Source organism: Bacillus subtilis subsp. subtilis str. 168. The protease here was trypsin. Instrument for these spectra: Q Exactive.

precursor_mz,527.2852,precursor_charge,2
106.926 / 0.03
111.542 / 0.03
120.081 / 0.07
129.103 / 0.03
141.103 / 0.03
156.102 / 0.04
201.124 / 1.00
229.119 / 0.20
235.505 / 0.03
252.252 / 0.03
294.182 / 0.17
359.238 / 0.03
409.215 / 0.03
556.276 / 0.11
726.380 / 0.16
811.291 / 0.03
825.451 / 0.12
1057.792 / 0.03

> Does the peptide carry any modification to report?
Modifications to report: none.

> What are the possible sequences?
DIVGIFDFK (prob. 99%)

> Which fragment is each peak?
immonium F (120.081), y1-H2O (129.103), a2 (201.124), b2 (229.119), y2 (294.182), y3 (409.215), y4 (556.276), y6 (726.380), y7 (825.451)

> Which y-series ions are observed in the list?
y2, y3, y4, y6 and y7.